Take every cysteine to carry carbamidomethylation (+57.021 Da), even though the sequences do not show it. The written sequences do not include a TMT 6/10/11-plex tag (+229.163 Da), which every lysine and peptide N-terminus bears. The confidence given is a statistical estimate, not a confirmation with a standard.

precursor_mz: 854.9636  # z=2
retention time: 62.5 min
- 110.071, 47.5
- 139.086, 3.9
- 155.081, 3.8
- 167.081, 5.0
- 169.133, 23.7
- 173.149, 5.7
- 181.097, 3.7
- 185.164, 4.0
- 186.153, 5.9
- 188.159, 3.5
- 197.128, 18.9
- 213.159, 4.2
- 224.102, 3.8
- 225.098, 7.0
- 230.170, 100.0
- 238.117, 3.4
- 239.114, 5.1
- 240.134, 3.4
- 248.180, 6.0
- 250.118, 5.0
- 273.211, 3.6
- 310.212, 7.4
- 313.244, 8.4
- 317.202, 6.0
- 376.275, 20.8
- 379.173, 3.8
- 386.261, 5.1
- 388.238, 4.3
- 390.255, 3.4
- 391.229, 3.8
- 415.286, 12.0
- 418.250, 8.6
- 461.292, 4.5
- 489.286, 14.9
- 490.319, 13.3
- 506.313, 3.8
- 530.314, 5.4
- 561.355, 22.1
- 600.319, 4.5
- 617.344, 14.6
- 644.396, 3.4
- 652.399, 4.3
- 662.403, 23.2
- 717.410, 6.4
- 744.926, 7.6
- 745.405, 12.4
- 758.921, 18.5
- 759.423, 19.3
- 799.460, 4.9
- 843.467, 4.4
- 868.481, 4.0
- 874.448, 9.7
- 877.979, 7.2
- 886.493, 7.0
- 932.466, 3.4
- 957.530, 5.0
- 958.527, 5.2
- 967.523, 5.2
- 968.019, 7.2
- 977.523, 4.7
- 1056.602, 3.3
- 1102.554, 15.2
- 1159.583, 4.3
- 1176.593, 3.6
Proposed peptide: TSAQAASSQSANK
Confidence in the match: 98%
PTMs: only the fixed ones
Elemental formula: C64[13C]8H123N19[15N]2O26
Calculated mass: 1707.9157 Da
Mass error: -1.8 ppm
Backbone bonds with an ion: 7 of 12
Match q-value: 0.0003
Neutral mass: 1707.913 Da
Stretches of unproven order: T1-S2, S7-S10
Annotated peaks:
- 110.071, 47.5 "n/a"
- 139.086, 3.9 "n/a"
- 155.081, 3.8 "n/a"
- 167.081, 5.0 "n/a"
- 169.133, 23.7 "n/a"
- 173.149, 5.7 "n/a"
- 181.097, 3.7 "n/a"
- 185.164, 4.0 "n/a"
- 186.153, 5.9 "n/a"
- 188.159, 3.5 "n/a"
- 197.128, 18.9 "n/a"
- 213.159, 4.2 "n/a"
- 224.102, 3.8 "n/a"
- 225.098, 7.0 "n/a"
- 230.170, 100.0 "tag ion"
- 238.117, 3.4 "n/a"
- 239.114, 5.1 "n/a"
- 240.134, 3.4 "n/a"
- 248.180, 6.0 "n/a"
- 250.118, 5.0 "n/a"
- 273.211, 3.6 "n/a"
- 310.212, 7.4 "n/a"
- 313.244, 8.4 "n/a"
- 317.202, 6.0 "n/a"
- 376.275, 20.8 "y1"
- 379.173, 3.8 "n/a"
- 386.261, 5.1 "n/a"
- 388.238, 4.3 "n/a"
- 390.255, 3.4 "a2"
- 391.229, 3.8 "n/a"
- 415.286, 12.0 "n/a"
- 418.250, 8.6 "b2"
- 461.292, 4.5 "a3"
- 489.286, 14.9 "b3"
- 490.319, 13.3 "y2"
- 506.313, 3.8 "n/a"
- 530.314, 5.4 "n/a"
- 561.355, 22.1 "y3"
- 600.319, 4.5 "b4-NH3"
- 617.344, 14.6 "b4"
- 644.396, 3.4 "n/a"
- 652.399, 4.3 "n/a"
- 662.403, 23.2 "n/a"
- 717.410, 6.4 "n/a"
- 744.926, 7.6 "n/a"
- 745.405, 12.4 "n/a"
- 758.921, 18.5 "n/a"
- 759.423, 19.3 "b6"
- 799.460, 4.9 "n/a"
- 843.467, 4.4 "n/a"
- 868.481, 4.0 "n/a"
- 874.448, 9.7 "n/a"
- 877.979, 7.2 "n/a"
- 886.493, 7.0 "n/a"
- 932.466, 3.4 "n/a"
- 957.530, 5.0 "n/a"
- 958.527, 5.2 "n/a"
- 967.523, 5.2 "n/a"
- 968.019, 7.2 "n/a"
- 977.523, 4.7 "n/a"
- 1056.602, 3.3 "n/a"
- 1102.554, 15.2 "n/a"
- 1159.583, 4.3 "n/a"
- 1176.593, 3.6 "n/a"

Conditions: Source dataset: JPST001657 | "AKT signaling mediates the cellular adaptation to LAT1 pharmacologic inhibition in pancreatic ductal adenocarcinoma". This one is from Homo sapiens. Digested with trypsin. Data were collected on Q Exactive.